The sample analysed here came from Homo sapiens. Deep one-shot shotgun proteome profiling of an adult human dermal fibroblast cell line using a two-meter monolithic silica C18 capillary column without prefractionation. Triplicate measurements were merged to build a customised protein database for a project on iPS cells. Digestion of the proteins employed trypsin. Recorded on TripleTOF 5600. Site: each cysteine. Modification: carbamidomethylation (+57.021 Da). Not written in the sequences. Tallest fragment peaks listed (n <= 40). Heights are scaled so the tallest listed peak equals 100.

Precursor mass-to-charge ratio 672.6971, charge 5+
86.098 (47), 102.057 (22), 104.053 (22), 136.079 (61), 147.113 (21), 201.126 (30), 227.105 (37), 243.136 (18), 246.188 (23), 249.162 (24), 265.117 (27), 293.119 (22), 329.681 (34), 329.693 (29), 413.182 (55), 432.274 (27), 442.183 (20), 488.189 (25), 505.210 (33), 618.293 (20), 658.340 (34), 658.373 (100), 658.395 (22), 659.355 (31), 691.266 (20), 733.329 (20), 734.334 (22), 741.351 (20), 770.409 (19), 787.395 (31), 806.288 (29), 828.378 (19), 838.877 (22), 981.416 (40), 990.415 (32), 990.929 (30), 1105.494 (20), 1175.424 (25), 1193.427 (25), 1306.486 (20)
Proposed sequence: NADGFIDLEEYIGDMYSHDGNTDEPEWVK
Estimated confidence: 90%
Mods: none | Molecular formula: C147H207N35O54S | Mass error: +7.2 ppm | Explained intensity: 53% | Backbone bonds with an ion: 9 of 28 | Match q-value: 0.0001 | Protein: Calumenin (CALU, O43852) | Species: Homo sapiens | Precursor neutral mass: 3358.449 Da
Fragment matches: imm(L/I) at 86.10 | imm(E) at 102.06 | imm(M) at 104.05 | imm(Y) at 136.08 | y1 at 147.11 | y2 at 246.19 | y5^2 at 329.68 | PEW internal at 413.18 | b5-17 at 488.19 | b5 at 505.21 | b6 at 618.29 | y5 at 658.37 | b7 at 733.33 | y6 at 787.40 | b8-18 at 828.38 | y14^2 at 838.88 | y17-18^2 at 981.42 | y17^2 at 990.42